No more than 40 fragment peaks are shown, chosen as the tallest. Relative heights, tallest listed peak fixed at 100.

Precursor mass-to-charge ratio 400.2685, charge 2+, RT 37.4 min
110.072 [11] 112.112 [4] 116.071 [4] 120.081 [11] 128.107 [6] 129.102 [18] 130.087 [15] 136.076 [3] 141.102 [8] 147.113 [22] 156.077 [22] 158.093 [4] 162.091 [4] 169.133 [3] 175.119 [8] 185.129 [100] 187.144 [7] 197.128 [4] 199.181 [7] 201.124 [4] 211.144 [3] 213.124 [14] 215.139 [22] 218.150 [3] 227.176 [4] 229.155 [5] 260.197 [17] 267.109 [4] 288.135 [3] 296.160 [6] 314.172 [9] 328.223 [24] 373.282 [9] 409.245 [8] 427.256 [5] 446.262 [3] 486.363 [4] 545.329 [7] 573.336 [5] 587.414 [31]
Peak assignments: 147.113 y1 +K, 260.197 y2 +I, 373.282 y3 +L, 486.363 y4 +L, 587.414 y5 +T, 213.124 b2 +(+26)-SV, 314.172 b3 +T, 427.256 b4 +L, 129.102 y1-H2O, 130.087 y1-NH3, 296.160 b3-H2O, 409.245 b4-H2O, 185.129 a2, 187.144 internal TL-CO, 197.128 internal TL-H2O, 199.181 internal LL-CO, 201.124 internal VT, 215.139 internal TL, 227.176 internal LL, 328.223 internal TLL
Best candidate: (+26)-SVTLLIK
Probability correct: 85%
PTMs: an acetaldehyde adduct on the N-terminus | Theoretical neutral mass: 798.5215 Da | Mass error: +1.2 ppm | Cleavages seen: 5 of 6 | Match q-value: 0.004 | Protein match: T-complex protein 1 subunit zeta (CCT6A, P40227) | Protein positions: 371-377 | Observed mass: 798.522 Da | Order not fixed by the main ion series: S1-V2

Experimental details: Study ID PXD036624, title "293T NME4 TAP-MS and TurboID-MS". The biological source of the sample is Homo sapiens. Sample conditions: strain: HEK293T; material: cells; treatment: bait: NME4. The protease here was trypsin. Fragment spectra were generated by HCD and measured on Q Exactive HF.